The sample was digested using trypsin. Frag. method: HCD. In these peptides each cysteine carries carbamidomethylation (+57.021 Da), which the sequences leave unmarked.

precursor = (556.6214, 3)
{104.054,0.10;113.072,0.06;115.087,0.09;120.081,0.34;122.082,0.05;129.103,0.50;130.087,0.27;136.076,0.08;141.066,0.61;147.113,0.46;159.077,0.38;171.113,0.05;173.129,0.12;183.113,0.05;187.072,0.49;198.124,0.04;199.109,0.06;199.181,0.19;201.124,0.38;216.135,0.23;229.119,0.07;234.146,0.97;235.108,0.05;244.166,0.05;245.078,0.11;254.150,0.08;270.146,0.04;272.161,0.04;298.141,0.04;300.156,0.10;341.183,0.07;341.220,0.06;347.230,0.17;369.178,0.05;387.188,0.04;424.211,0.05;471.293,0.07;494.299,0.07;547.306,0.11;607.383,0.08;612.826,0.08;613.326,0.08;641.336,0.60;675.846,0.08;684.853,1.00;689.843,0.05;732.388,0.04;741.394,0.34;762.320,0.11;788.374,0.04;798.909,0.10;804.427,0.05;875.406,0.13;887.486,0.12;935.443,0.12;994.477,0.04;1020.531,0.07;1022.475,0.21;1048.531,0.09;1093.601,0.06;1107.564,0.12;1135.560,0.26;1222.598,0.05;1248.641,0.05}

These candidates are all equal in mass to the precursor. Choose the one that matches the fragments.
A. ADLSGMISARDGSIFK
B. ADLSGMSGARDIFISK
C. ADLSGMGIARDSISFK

B - ADLSGMSGARDIFISK.

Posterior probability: 99%
Peak assignments: 147.113 [y1+] | 234.146 [y2+] | 347.230 [y3+] | 494.299 [y4+] | 607.383 [y5+] | 1093.601 [y10+] | 547.306 [y10++] | 612.826 [y11++] | 641.336 [y12++] | 684.853 [y13++] | 741.394 [y14++] | 798.909 [y15++] | 187.072 [b2+] | 300.156 [b3+] | 387.188 [b4+] | 129.103 [y1-H2O+] | 130.087 [y1-NH3+] | 216.135 [y2-H2O+] | 675.846 [y13-H2O++] | 732.388 [y14-H2O++] | 369.178 [b4-H2O+] | 159.077 [a2+] | 272.161 [a3+] | 173.129 [internal LS-CO] | 183.113 [internal LS-H2O] | 201.124 [internal LS] | 229.119 [internal DL] | 104.054 [Imm-M] | 120.081 [Imm-F] | 613.326 [y11++ iso1]